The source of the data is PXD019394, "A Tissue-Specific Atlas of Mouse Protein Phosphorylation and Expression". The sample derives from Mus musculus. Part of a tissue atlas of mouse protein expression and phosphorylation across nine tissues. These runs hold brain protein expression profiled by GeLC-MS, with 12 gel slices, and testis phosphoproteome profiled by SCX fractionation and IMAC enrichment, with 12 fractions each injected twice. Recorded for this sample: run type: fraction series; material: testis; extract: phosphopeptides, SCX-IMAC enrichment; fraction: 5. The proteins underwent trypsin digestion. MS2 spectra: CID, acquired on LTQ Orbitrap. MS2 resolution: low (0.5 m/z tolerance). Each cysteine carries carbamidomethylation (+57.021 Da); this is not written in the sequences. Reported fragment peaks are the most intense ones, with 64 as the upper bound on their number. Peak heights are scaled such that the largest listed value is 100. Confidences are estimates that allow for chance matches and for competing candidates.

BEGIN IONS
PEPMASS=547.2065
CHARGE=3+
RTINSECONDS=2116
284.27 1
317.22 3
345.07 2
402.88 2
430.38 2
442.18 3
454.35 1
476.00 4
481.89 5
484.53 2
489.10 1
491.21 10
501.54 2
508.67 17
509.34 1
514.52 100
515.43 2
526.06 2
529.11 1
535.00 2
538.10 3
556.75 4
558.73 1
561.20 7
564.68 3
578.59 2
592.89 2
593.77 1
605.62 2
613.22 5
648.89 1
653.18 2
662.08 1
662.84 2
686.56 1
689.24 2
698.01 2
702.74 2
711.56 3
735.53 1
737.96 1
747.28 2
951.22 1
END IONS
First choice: DRS[+79.9663]DS[+79.9663]DDQMLVAK
Match confidence: 0.99
Calculated mass: 1638.5998 Da
Mass error: -1.3 ppm
Bond coverage: 6 of 12
Source protein: G patch domain-containing protein 2 (Gpatch2, Q7TQC7)
Position in protein: 112-124
Taxon: Mus musculus
Fragment assignments: 317.22: y3, 430.38: y4, 476.00: b7++, 491.21: b8-H3PO4++, 508.67: y12+++, 514.52: precursor-H3PO4+++, 526.06: a4, 556.75: b9-H3PO4++, 561.20: y5, 605.62: b9++, 613.22: b10-H3PO4++, 689.24: y6, 711.56: b11++